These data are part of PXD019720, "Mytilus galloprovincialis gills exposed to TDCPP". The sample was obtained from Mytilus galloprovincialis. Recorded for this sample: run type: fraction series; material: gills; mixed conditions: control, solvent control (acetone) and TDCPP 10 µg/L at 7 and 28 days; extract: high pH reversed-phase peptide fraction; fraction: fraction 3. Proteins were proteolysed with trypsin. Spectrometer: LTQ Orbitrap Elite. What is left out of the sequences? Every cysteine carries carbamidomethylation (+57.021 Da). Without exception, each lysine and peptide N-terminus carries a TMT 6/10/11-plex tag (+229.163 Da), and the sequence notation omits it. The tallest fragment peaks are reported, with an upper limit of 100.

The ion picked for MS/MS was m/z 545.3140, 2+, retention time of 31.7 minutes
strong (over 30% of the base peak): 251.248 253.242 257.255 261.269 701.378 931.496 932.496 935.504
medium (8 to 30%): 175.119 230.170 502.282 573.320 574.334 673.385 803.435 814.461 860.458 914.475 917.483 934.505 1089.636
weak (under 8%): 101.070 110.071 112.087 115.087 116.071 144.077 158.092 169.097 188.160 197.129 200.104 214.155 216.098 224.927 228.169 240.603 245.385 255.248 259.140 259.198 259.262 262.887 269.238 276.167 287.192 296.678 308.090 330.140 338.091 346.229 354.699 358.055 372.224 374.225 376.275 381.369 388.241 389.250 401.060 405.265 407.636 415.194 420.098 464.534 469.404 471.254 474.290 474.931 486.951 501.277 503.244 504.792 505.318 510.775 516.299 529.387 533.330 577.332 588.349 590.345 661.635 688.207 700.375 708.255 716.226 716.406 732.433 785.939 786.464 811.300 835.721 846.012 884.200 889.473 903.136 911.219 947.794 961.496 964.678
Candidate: GSQAQLTR (prob. 99%)
Precursor mass error: -0.6 ppm
Bond coverage: 7 of 7
Protein's organism: Mytilus galloprovincialis
Fragment annotation: 101.070 (Imm-Q), 112.087 (Imm-R-NH3), 158.092 (y_1-NH3), 175.119 (y_1), 230.170 (tag ion), 259.140 (y_2-NH3), 259.198 (a_1), 276.167 (y_2), 287.192 (b_1), 346.229 (a_2), 372.224 (y_3-NH3), 374.225 (b_2), 389.250 (y_3), 415.194 (internal-SQAQ), 474.290 (a_3), 502.282 (b_3), 573.320 (b_4), 588.349 (y_5), 673.385 (a_5), 701.378 (b_5), 716.406 (y_6), 786.464 (a_6), 803.435 (y_7), 814.461 (b_6)